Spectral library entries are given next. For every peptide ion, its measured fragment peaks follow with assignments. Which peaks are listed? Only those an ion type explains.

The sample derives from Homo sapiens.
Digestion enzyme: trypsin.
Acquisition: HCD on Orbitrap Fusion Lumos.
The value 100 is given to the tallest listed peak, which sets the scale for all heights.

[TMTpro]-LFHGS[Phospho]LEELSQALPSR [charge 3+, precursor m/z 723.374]
110.071 35 Imm-H
120.080 9 Imm-F
175.118 17 y1
287.134 7 internal SQA
305.214 11 cleaved tag
342.176 23 y3-NH3
351.716 30 b3^2
359.203 60 y3
380.227 33 b4^2
414.738 100 b5-H3PO4^2
418.298 32 b1
463.726 11 b5^2
471.279 46 b6-H3PO4^2
535.801 43 b7-H3PO4^2
543.324 33 y5
565.366 73 b2
584.789 29 b7^2
600.322 64 b8-H3PO4^2
649.310 32 b8^2
656.864 18 b9-H3PO4^2
671.383 29 y6
674.430 11 a3
690.714 29 prec-H3PO4^3
700.381 10 b10-H3PO4^2
702.425 25 b3
705.852 11 b9^2
706.353 11 b9^2 iso1
740.363 8 b10-H2O^2
753.389 11 y14-H3PO4^2
753.889 11 y14-H3PO4^2 iso1
758.414 99 y7
764.409 9 b11-H3PO4^2
764.910 9 b11-H3PO4^2 iso1
799.928 11 b12-H3PO4^2
871.498 58 y8
982.529 10 y9-H2O
1000.540 59 y9
1111.572 11 y10-H2O
1129.583 46 y10
1242.666 14 y11
1311.689 17 y12-H3PO4
1368.710 31 y13-H3PO4
Confidence: 0.99

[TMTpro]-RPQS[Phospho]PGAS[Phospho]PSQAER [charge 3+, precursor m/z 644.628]
175.119 11 y1
231.161 3 b1^2
279.688 3 b2^2
343.717 6 b3^2
375.198 5 y3
378.228 100 b4-H3PO4^2
427.216 2 b4^2
455.264 3 b6-H3PO4^2
461.316 3 b1
490.783 4 b7-H3PO4^2
491.240 3 y10-H3PO4^2
503.257 3 y4
504.253 4 b6^2
539.771 4 b7^2
574.282 23 b8-H3PO4^2
611.968 84 prec-H3PO4^3
669.330 4 y6-H2O
687.340 50 y6
755.447 4 b4-H3PO4
756.361 6 y7-H3PO4
827.398 4 y8-H3PO4
830.389 3 b13-H3PO4^2
884.419 4 y9-H3PO4
981.472 49 y10-H3PO4
1079.448 11 y10
Confidence: 0.99

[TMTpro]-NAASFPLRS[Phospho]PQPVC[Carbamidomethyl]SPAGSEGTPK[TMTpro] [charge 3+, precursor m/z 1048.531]
305.214 8 cleaved tag
419.256 12 b1
451.319 19 y1
490.294 10 b2
548.372 83 y2
561.330 15 b3
574.316 7 y9^2
581.337 8 b8^2
615.849 39 b9-H3PO4^2
648.363 13 b4
649.419 6 y3
664.836 6 b9^2
706.441 17 y4
728.404 7 b11-H3PO4^2
767.436 5 a5
777.393 9 b11^2
777.893 11 b11^2 iso1
795.431 21 b5
795.908 6 y13^2
835.481 7 y5
875.451 5 b13^2
922.516 5 y6
949.995 7 b15-H3PO4^2
979.535 16 y7
989.980 7 b15-H2O^2
1005.567 6 b7
1015.872 100 prec-H3PO4^3
1042.529 16 prec-H2O^3
1083.028 5 b17^2
1126.094 8 y19-H3PO4^2
1147.625 26 y9
1230.689 24 b9-H3PO4
1234.657 12 y10
1249.625 7 b22-H3PO4^2
1394.689 8 y11
1553.776 6 b11
1590.808 15 y13
1815.921 9 y15
Confidence: 0.99